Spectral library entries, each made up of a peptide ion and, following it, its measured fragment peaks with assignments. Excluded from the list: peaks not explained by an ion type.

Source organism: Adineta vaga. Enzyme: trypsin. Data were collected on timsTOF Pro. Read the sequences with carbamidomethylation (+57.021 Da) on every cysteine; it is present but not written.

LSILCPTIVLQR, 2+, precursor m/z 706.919
826.516 100.00 = y7
986.546 52.47 = y8
1099.631 17.94 = y9
296.197 8.90 = b3-H2O
729.466 7.00 = y6
515.331 6.33 = y4
314.206 5.69 = b3
427.294 4.29 = b4
474.238 3.95 = int SILC
628.414 3.68 = y5
387.205 3.52 = int ILC
399.297 3.36 = a4
274.123 2.66 = int LC
808.503 2.53 = y7-H2O
809.486 2.35 = y7-NH3
484.777 1.86 = y8-H2O++
1213.718 1.36 = y10 iso1
1212.714 1.32 = y10
880.490 1.13 = b8-H2O
711.450 1.03 = y6-H2O
ID confidence: high

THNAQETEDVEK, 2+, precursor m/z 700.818
1400.634 100.00 = parent
1162.523 13.00 = y10
1299.587 9.36 = y11
1048.481 5.85 = y9
691.812 5.29 = parent-H2O++
1026.411 3.81 = b9
849.383 3.75 = y7
720.344 2.86 = y6
239.114 2.86 = b2
1125.481 2.67 = b10
977.442 2.58 = y8
424.193 2.30 = b4
353.158 2.21 = b3
681.293 2.12 = b6
1254.525 1.94 = b11
490.252 1.79 = y4
552.254 1.54 = b5
1145.494 1.32 = y10-NH3
911.384 1.12 = b8
276.157 1.11 = y2
ID confidence: high

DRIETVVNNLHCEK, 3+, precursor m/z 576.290
714.381 100.00 = b6
615.311 64.26 = b5
1726.862 52.53 = parent
573.246 45.58 = y4
686.382 29.10 = a6
813.447 26.69 = b7
914.423 24.69 = y7
514.264 22.40 = b4
686.328 17.84 = y5
897.387 16.24 = y7-NH3
555.239 13.25 = y4-H2O
436.187 10.39 = y3
597.301 10.36 = b5-H2O
1041.536 10.23 = b9
696.375 8.97 = b6-H2O
570.615 8.92 = parent-NH3+++
525.229 7.73 = int NLHC
790.889 6.00 = b13++
927.484 5.88 = b8
255.106 5.41 = b2-NH3
ID confidence: high

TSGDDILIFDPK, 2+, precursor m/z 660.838
732.430 100.00 = y6
1132.588 60.99 = y10
619.346 56.49 = y5
506.263 42.38 = y4
244.166 36.77 = y2
845.511 29.22 = y7
960.540 23.83 = y8
476.163 23.30 = b5
458.155 17.80 = b5-H2O
589.251 15.97 = b6
359.195 15.33 = y3
702.329 15.04 = b7
1219.621 14.87 = y11
684.320 14.51 = b7-H2O
1075.563 13.96 = y9
561.254 13.81 = a6
1320.677 12.02 = parent
571.238 11.66 = b6-H2O
401.170 10.78 = int GDDI
489.270 10.33 = int LIFD
361.134 9.60 = b4
375.116 8.72 = int SGDD
815.416 5.82 = b8
674.337 5.70 = a7
ID confidence: high

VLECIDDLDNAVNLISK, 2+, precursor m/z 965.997
1930.988 100.00 = parent
574.355 17.49 = y5
973.530 15.32 = y9
1316.667 13.34 = y12
845.376 9.38 = b7
347.230 9.28 = y3
502.236 8.89 = b4
1718.814 8.89 = y15
1201.642 7.77 = y11
673.422 7.24 = y6
1429.740 6.81 = y13
615.317 6.42 = b5
958.453 6.32 = b8
730.348 5.84 = b6
744.456 5.65 = y7
858.506 5.58 = y8
1086.611 5.38 = y10
795.396 5.36 = y14++
460.314 3.65 = y4
1584.756 3.55 = b14
342.205 3.49 = b3
827.352 2.27 = b7-H2O
1258.553 2.26 = b11
234.145 1.92 = y2
ID confidence: high